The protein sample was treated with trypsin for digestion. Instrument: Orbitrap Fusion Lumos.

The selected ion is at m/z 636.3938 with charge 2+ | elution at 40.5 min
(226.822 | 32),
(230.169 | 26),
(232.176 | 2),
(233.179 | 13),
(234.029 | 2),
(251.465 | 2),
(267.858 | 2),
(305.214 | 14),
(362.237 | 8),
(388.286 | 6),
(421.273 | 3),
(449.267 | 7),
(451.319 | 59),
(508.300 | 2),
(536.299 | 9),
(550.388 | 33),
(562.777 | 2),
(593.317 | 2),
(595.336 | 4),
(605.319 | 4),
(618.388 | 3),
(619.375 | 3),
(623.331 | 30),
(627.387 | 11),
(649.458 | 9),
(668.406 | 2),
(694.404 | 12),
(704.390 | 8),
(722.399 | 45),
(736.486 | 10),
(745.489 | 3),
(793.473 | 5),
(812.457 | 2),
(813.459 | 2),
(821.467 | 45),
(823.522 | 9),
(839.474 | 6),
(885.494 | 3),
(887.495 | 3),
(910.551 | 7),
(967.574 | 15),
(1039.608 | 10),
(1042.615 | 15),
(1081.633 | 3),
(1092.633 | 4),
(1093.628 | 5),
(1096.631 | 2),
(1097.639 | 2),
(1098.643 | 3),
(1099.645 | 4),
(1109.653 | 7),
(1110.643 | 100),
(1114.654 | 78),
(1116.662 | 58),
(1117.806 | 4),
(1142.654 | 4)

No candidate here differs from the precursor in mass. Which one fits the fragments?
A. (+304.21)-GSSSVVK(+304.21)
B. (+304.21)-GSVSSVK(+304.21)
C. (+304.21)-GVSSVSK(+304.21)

Candidate A, (+304.21)-GSSSVVK(+304.21).

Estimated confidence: 99%
Labelled peaks: 305.214 is tag ion, 362.237 is b_1+, 421.273 is a_2+, 449.267 is b_2+, 451.319 is y_1+, 508.300 is a_3+, 536.299 is b_3+, 550.388 is y_2+, 595.336 is a_4+, 605.319 is b_4-H2O+, 623.331 is b_4+, 627.387 is prec-H2O++, 649.458 is y_3+, 694.404 is a_5+, 704.390 is b_5-H2O+, 722.399 is b_5+, 736.486 is y_4+, 793.473 is a_6+, 821.467 is b_6+, 823.522 is y_5+, 910.551 is y_6+